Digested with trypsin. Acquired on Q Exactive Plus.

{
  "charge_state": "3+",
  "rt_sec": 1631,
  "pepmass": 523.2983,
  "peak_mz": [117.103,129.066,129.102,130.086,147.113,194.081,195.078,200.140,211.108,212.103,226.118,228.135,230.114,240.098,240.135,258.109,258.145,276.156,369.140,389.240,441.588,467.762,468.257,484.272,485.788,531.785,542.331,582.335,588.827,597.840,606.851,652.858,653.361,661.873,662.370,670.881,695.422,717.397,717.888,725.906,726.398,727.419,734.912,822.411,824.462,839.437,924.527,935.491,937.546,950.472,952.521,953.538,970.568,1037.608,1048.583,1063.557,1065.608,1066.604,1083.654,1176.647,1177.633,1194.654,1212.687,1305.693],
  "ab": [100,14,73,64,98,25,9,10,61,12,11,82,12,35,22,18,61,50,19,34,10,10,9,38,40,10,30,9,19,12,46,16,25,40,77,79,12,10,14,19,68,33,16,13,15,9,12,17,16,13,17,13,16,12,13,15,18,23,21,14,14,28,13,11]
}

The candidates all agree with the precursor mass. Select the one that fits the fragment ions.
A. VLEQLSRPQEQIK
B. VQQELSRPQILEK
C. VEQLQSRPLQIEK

Best fit: B

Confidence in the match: confident
Fragment ions:
147.113	y1
228.135	b2
670.881	y11²⁺
662.370	y11-NH3²⁺
129.102	y1-H2O
726.398	y12-NH3²⁺
130.086	y1-NH3
211.108	b2-NH3
258.145	y2-H2O
276.156	y2
606.851	y10²⁺
485.788	y8²⁺
661.873	y11-H2O²⁺
240.098	QE-H2O internal
389.240	y3
542.331	y9²⁺
1083.654	y9
725.906	y12-H2O²⁺
258.109	QE internal
734.912	y12²⁺
970.568	y8
953.538	y8-NH3
1212.687	y10
230.114	QE-CO internal
226.118	PQ internal
200.140	a2